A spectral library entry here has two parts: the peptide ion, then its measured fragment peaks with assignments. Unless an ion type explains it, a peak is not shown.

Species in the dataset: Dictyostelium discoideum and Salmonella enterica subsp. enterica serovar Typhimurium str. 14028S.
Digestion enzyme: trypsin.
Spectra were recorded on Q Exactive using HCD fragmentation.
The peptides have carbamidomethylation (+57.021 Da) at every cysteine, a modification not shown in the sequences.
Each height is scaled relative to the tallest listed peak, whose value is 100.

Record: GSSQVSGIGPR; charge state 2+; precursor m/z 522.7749
(101.0709;10.5) [Imm-Q]
(117.0656;4.0) [a2]
(145.0603;11.2) [b2]
(158.0919;2.1) [y1-NH3]
(175.1185;12.5) [y1]
(214.0817;10.7) [b3-H2O]
(228.1328;2.4) [int GIG]
(255.1441;2.7) [y2-NH3]
(272.1699;2.5) [y2]
(297.1535;3.8) [int SQV-H2O]
(312.1671;2.4) [y3-NH3]
(315.1634;2.6) [int SQV]
(329.1923;20.9) [y3]
(342.1379;8.0) [b4-H2O]
(360.1492;2.8) [b4]
(398.2248;3.8) [y8-H2O^2]
(499.2970;21.6) [y5]
(586.3290;100.0) [y6]
(685.3969;60.8) [y7]
(796.4236;9.6) [y8-NH3]
(813.4587;13.2) [y8]
Confidence: firm

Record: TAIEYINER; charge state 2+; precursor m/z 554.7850
(102.0548;8.7) [Imm-E]
(136.0751;29.3) [Imm-Y]
(145.0966;59.9) [a2]
(157.1325;10.6) [int AI-CO]
(173.0913;61.6) [b2]
(175.1186;23.2) [y1]
(185.1274;3.2) [int AI]
(215.1379;27.0) [int IE-CO]
(216.0964;2.5) [int NE-CO]
(226.0808;3.8) [int NE-H2O]
(243.1320;27.5) [int IE]
(244.0916;4.6) [int NE]
(249.1589;9.6) [int YI-CO]
(268.1646;2.5) [b3-H2O]
(277.1537;2.4) [int YI]
(286.1741;10.2) [b3]
(401.1770;4.6) [y3-NH3]
(418.2039;19.2) [y3]
(531.2862;27.0) [y4]
(694.3488;83.9) [y5]
(805.3798;11.8) [y6-H2O]
(823.3904;100.0) [y6]
(936.4750;49.9) [y7]
Confidence: firm

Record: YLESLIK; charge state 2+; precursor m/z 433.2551
(129.1018;6.8) [y1-H2O]
(130.0858;5.6) [y1-NH3]
(136.0750;100.0) [Imm-Y]
(147.1121;11.7) [y1]
(173.1277;1.2) [int SL-CO]
(199.0705;2.2) [int ES-H2O]
(201.1225;2.3) [int SL]
(215.1379;1.5) [int LE-CO]
(217.0807;2.0) [int ES]
(242.1851;1.9) [y2-H2O]
(243.1328;2.8) [int LE]
(249.1584;41.7) [a2]
(260.1955;12.2) [y2]
(277.1533;5.6) [b2]
(312.1540;13.4) [int LES-H2O]
(314.2051;1.0) [int SLI]
(330.1642;15.0) [int LES]
(373.2786;3.1) [y3]
(443.2482;4.9) [int LESL]
(460.3108;10.0) [y4]
(571.3424;8.3) [y5-H2O]
(589.3527;30.6) [y5]
(702.4359;19.8) [y6]
Confidence: firm

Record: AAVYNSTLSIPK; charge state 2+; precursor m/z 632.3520
(115.0865;22.9) [a2]
(129.1018;29.8) [y1-H2O]
(130.0859;7.6) [y1-NH3]
(136.0753;71.0) [Imm-Y]
(143.0813;48.5) [b2]
(143.1173;25.0) [int AV-CO]
(147.1127;23.9) [y1]
(171.1119;13.5) [int AV]
(173.1278;14.6) [int LS-CO]
(183.1110;2.8) [int LS-H2O]
(187.1441;22.2) [int TL-CO]
(197.1278;37.2) [int TL-H2O]
(201.1231;24.7) [int LS]
(215.1380;14.7) [int TL]
(226.1542;6.8) [y2-H2O]
(235.1433;33.4) [int VY-CO]
(242.1495;43.5) [b3]
(244.1645;100.0) [y2]
(263.1376;4.8) [int VY]
(278.1118;4.9) [int YN]
(357.2483;7.5) [y3]
(444.2769;6.7) [y4]
(658.4066;4.6) [y6]
(745.4371;18.9) [y7]
(859.4853;40.6) [y8]
(1005.5098;4.0) [y9-NH3]
(1022.5453;42.1) [y9]
Confidence: firm

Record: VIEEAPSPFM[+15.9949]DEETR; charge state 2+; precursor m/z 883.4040
(102.0554;2.8) [Imm-E]
(120.0805;4.4) [Imm-F]
(157.0966;4.9) [int PS-CO]
(175.1180;7.5) [y1]
(185.0916;5.3) [int PS]
(185.1641;44.5) [a2]
(201.0853;4.4) [int EA]
(213.1588;36.4) [b2]
(215.1388;2.8) [int IE-CO]
(231.0976;2.9) [int ET]
(241.0802;5.7) [int EE-H2O]
(243.1326;13.1) [int IE]
(256.1294;2.4) [int APS]
(259.0912;19.3) [int EE]
(276.1651;9.9) [y2]
(312.1173;13.5) [int EEA-H2O]
(330.1280;33.4) [int EEA]
(342.2006;18.2) [b3]
(372.1749;9.4) [int IEE]
(405.2076;3.3) [y3]
(471.2473;18.4) [b4]
(488.7215;3.4) [y8-CH4SO^2]
(514.2832;7.2) [a5]
(520.7192;29.8) [y8^2]
(524.2718;2.3) [b5-H2O]
(534.2490;10.1) [y4]
(542.2812;8.3) [b5]
(555.2336;2.4) [y9-H2O^2]
(564.2338;6.7) [y9^2]
(603.7612;2.1) [y10-H2O^2]
(612.7611;38.0) [y10^2]
(648.2776;10.9) [y11^2]
(796.3110;4.6) [y6]
(943.3870;2.5) [y7]
(976.4313;11.4) [y8-CH4SO]
(1040.4293;24.0) [y8]
(1063.4617;4.6) [y9-CH4SO]
(1127.4578;9.1) [y9]
(1160.5166;75.2) [y10-CH4SO]
(1206.5028;3.5) [y10-H2O]
(1224.5145;100.0) [y10]
(1231.5562;9.1) [y11-CH4SO]
(1232.5446;3.4) [b11]
(1295.5537;14.3) [y11]
(1360.6016;4.3) [y12-CH4SO]
(1424.5986;4.5) [y12]
(1553.6451;5.4) [y13]
Confidence: firm